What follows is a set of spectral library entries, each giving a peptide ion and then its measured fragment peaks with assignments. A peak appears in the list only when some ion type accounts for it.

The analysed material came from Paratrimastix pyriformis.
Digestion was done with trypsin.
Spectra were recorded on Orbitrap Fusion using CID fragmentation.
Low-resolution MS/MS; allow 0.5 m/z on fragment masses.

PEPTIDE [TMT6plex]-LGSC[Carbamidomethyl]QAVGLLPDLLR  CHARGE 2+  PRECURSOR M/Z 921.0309
343.34	217	b1
401.29	560	y3
487.27	120	b3
613.41	486	y5
726.46	371	y6
775.31	392	b5
839.32	591	y7
846.60	632	b6
896.44	999	y8
911.90	237	parent-H2O²⁺
945.55	880	b7
985.67	143	b8-NH3
995.75	353	y9
1002.57	527	b8
1066.68	156	y10
1115.75	791	b9
1228.87	921	b10
1354.81	120	y12
1440.86	819	b12
1498.90	660	y14
1666.91	196	b14
Confidence in the match: 0.99

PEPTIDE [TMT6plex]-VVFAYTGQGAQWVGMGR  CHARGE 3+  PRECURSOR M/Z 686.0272
232.29	185	y2
363.24	156	y3
417.32	67	y7²⁺
420.19	739	y4
421.12	174	y4 13C
428.29	38	b2
455.84	147	b6²⁺
519.28	296	y5
520.27	94	y5 13C
539.48	101	b8-H2O²⁺
545.40	79	y10²⁺
548.51	55	b8²⁺
573.90	107	y11²⁺
575.28	89	b3
576.97	596	b9²⁺
603.49	66	b10-H2O²⁺
612.52	396	b10²⁺
646.32	160	b4
647.41	41	b4 13C
705.31	303	y6
706.34	138	y6 13C
769.72	999	b12²⁺
809.42	249	b5
814.79	157	y15²⁺
819.31	946	b13²⁺
833.35	212	y7
834.44	87	y7 13C
847.79	738	b14²⁺
904.40	79	y8
910.51	111	b6
911.50	60	b6 13C
913.37	344	b15²⁺
961.48	149	y9
1095.60	70	b8
1096.57	42	b8 13C
Confidence in the match: 0.99